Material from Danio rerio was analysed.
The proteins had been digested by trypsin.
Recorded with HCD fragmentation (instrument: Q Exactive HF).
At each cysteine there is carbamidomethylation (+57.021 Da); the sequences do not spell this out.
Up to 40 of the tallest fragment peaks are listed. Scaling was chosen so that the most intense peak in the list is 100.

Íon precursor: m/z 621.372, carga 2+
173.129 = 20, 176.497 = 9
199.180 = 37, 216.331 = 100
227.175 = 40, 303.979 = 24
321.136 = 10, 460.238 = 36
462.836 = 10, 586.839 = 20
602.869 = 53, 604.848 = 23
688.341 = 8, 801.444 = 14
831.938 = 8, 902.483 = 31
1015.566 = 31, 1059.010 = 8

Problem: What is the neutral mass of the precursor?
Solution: Subtract 1.00728 from the m/z and multiply the result by 2: 1240.729 Da.

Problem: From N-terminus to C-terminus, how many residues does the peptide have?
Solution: Its length is 11 residues.

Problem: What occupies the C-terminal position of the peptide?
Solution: That is lysine (K).

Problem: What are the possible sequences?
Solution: ILITLIDPSEK (almost certain)

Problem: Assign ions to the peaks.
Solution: 460.238 [y(4)], 688.341 [y(6)], 801.444 [y(7)], 902.483 [y(8)], 1015.566 [y(9)], 227.175 [b(2)], 199.180 [a(2)]

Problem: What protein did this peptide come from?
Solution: NADH-cytochrome b5 reductase (cyb5r1, Q7ZVF8), residues 35 to 45.

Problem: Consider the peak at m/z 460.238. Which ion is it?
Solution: m/z 460.238 is due to y(4), that is, the last 4 residues (PSEK), charge 1+.

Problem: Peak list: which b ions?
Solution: b2.

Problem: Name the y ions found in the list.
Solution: y4, y6, y7, y8 and y9.